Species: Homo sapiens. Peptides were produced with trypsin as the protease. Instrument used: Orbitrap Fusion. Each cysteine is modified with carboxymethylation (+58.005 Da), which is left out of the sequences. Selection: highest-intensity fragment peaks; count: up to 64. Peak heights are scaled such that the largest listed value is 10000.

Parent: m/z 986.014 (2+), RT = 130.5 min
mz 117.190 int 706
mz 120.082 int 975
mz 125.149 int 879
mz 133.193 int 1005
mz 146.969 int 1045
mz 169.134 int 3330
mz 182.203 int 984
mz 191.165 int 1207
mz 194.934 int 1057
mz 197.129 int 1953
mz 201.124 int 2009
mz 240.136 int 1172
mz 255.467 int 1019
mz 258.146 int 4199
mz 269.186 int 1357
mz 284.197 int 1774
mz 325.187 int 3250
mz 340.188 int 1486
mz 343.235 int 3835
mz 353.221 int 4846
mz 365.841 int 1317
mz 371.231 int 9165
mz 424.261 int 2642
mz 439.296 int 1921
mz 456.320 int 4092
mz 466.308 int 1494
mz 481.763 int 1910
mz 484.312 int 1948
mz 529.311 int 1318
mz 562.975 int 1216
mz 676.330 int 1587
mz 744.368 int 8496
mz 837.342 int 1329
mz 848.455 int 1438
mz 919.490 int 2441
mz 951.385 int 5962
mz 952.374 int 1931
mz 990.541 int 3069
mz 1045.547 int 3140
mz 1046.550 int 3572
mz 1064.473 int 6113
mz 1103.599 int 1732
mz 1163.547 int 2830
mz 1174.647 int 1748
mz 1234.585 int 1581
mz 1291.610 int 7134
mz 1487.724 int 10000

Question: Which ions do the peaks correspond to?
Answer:
169.134  internal-PV-CO
197.129  internal-PV
201.124  b(2)
258.146  y(3)-NH3
284.197  internal-LGL
325.187  internal-PVGA
343.235  a(4)
353.221  b(4)-H2O
371.231  b(4)
456.320  a(5)
466.308  b(5)-H2O
484.312  b(5)
676.330  y(7)
744.368  y(15)++
837.342  y(8)
951.385  y(9)
1064.473  y(10)
1163.547  y(11)
1234.585  y(12)
1291.610  y(13)
1487.724  y(15)

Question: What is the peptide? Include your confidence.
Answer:
1. ISLGLPVGAVINCADNTGAK (95%)